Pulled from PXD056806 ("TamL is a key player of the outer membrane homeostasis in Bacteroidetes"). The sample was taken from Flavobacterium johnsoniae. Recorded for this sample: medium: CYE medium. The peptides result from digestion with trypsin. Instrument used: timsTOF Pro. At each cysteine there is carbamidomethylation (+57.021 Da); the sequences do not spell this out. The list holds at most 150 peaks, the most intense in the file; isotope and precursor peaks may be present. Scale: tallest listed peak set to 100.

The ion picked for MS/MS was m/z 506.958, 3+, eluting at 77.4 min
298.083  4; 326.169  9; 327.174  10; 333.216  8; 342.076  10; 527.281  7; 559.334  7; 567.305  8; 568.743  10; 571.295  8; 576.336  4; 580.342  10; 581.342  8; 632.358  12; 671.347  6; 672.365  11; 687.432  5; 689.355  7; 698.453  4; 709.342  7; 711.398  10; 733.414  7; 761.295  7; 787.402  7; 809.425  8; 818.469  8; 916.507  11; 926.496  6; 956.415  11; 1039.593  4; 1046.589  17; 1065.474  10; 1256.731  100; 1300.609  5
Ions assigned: 559.334 = y5, 687.432 = y6, 818.469 = y7, 1046.589 = y9, 580.342 = y10++, 1256.731 = y11, 326.169 = internal-PLD
Peptide call: VYPLDLMKEVIAK
Reliability: probable, 90%
Next best: none
Elemental formula: C71H119N15O19S
Calculated monoisotopic mass: 1517.8527 Da
Bond coverage: 6 of 12
Protein: ADP-heptose--LPS heptosyltransferase RfaF (BKM63_06240, A0A1J7CS53)
Taxon: Flavobacterium johnsoniae
Precursor neutral mass: 1517.852 Da